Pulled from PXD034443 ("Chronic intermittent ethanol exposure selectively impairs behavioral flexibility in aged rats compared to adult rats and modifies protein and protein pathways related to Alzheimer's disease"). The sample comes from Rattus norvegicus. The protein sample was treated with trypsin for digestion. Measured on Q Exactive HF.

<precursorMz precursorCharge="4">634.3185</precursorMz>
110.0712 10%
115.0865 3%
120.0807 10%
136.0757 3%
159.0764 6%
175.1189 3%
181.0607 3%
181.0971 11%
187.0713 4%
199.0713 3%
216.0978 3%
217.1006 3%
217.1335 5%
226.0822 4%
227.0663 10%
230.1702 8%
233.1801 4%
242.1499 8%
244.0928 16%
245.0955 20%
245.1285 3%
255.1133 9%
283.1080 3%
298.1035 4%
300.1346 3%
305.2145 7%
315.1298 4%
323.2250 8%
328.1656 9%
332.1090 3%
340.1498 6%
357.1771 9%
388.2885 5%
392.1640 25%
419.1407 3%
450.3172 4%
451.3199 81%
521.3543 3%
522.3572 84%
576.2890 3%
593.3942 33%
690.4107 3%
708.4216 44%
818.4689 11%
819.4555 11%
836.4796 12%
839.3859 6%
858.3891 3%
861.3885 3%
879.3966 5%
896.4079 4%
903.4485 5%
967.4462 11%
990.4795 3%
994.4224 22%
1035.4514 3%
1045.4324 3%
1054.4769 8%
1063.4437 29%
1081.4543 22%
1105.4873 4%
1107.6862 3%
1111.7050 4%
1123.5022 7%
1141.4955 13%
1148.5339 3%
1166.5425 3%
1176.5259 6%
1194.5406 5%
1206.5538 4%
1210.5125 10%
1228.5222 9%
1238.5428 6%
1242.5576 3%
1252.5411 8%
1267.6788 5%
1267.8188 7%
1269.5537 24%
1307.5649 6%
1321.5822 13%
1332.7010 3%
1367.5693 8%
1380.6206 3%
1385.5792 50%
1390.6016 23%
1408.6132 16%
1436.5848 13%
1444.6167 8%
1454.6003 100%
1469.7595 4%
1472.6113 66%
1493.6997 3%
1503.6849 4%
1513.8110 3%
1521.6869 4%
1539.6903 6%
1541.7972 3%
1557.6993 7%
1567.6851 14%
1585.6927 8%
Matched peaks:
y1 +K[+304.2071]	451.3199
y2 +A	522.3572
y3 +A	593.3942
y4 +D	708.4216
y5 +Q	836.4796
b2 +M[+15.9949]P	245.0955
b3 +F	392.1640
b7	839.3859
b8 +G	896.4079
b9 +A	967.4462
b10 +S	1054.4769
b13 +SED	1385.5792
b14 +S	1472.6113
b15 +L	1585.6927
y4-H2O	690.4107
y5-H2O	818.4689
y5-NH3	819.4555
b2-CH4SO	181.0971
b3-CH4SO	328.1656
b9-CH4SO	903.4485
b10-CH4SO	990.4795
b11-H2O	1123.5022
b12-CH4SO	1206.5538
b12-H2O	1252.5411
b13-CH4SO	1321.5822
b13-H2O	1367.5693
b14-CH4SO	1408.6132
b14-H2O	1454.6003
b15-CH4SO	1521.6869
b15-H2O	1567.6851
a2	217.1006
a14	1444.6167
a15	1557.6993
internal-AS	159.0764
internal-DA	187.0713
internal-GAS	216.0978
internal-PF-CO	217.1335
internal-LQ	242.1499
internal-QD	244.0928
internal-PF	245.1285
internal-QDA	315.1298
internal-SED	332.1090
internal-LQD	357.1771
internal-SSED	419.1407
internal-PVNHGA	576.2890
imm. H	110.0712
imm. F	120.0807
tag ion	305.2145
Sequence: M[+15.9949]PFPVNHGASSEDSLLQDAAK[+304.2071] - favoured or MP[+15.9949]FPVNHGASSEDSLLQDAAK[+304.2071] - outside chance
Protein match: Ubiquitin carboxyl-terminal hydrolase isozyme L1 (Uchl1, Q00981) | Organism: Rattus norvegicus | Observed mass: 2533.245 Da